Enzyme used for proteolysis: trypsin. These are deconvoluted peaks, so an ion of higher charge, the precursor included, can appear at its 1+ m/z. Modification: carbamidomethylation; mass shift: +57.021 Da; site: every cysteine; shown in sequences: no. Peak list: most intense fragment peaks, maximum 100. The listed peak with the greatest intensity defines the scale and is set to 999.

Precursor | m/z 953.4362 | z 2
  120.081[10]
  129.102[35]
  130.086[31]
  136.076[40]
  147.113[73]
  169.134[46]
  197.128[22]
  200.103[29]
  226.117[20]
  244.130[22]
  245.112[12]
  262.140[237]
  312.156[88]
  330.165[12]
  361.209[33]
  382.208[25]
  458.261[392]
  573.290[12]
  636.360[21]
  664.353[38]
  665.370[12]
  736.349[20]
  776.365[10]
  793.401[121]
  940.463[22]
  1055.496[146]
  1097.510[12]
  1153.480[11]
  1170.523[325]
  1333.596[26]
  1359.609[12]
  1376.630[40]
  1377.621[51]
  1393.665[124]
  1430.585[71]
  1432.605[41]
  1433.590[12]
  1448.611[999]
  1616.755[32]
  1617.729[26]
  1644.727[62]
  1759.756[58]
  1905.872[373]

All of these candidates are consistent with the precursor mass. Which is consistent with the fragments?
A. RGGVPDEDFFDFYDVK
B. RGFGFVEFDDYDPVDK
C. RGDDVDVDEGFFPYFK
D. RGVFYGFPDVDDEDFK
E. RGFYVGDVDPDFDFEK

Candidate B.

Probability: 99%
Peak identities:
* 147.113 = y1 +K
* 262.140 = y2 +D
* 361.209 = y3 +V
* 458.261 = y4 +P
* 573.290 = y5 +D
* 736.349 = y6 +Y
* 664.353 = b6
* 793.401 = b7 +E
* 940.463 = b8 +F
* 1055.496 = b9 +D
* 1170.523 = b10 +D
* 1333.596 = b11 +Y
* 1448.611 = b12 +D
* 1644.727 = b14 +PV
* 1759.756 = b15 +D
* 129.102 = y1-H2O
* 130.086 = y1-NH3
* 244.130 = y2-H2O
* 245.112 = y2-NH3
* 636.360 = a6
* 1905.872 = precursor
* 169.134 = int PV-CO
* 197.128 = int PV
* 312.156 = int DPV
* 120.081 = immonium F
* 136.076 = immonium Y